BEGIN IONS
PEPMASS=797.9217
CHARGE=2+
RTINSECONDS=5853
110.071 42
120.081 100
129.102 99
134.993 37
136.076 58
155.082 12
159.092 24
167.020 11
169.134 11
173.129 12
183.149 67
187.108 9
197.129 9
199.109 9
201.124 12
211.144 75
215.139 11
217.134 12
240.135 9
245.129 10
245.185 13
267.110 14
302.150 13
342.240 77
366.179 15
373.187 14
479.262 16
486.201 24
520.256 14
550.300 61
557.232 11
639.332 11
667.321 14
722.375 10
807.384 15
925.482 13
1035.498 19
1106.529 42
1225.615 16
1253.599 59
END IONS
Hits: {"HEVLAPGCLDAFPLL": "confident"}
Formula: C74H115N17O20S; Monoisotopic mass: 1593.8225 Da; Error: +4.0 ppm; Explained intensity: 61%; Protein: Glutathione S-transferase P (GSTP1, P09211); Protein positions: 163-177; Species: Homo sapiens; Order not fixed by the main ion series: H1-E2, P6-C8, L9-D10
Labelled peaks: immonium F at 120.081 | y3 at 342.240 | int(PL) at 211.144 | int(PL-CO) at 183.149 | b5 at 550.300 | b12 at 1253.599 | immonium H at 110.071 | b11 at 1106.529 | int(PGCLD) at 486.201 | b10 at 1035.498 | b4 at 479.262 | b8 at 807.384 | b3 at 366.179 | b2 at 267.110 | y2 at 245.185 | int(PG) at 155.082 | int(FP-CO) at 217.134 | int(FP) at 245.129

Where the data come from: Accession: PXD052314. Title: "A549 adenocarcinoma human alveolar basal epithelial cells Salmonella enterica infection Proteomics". The study covers Escherichia coli and Homo sapiens. The sample: strain: A549; material: cells. There was no protease digestion in this experiment. Spectra were acquired by HCD fragmentation; the instrument was Orbitrap Exploris 480.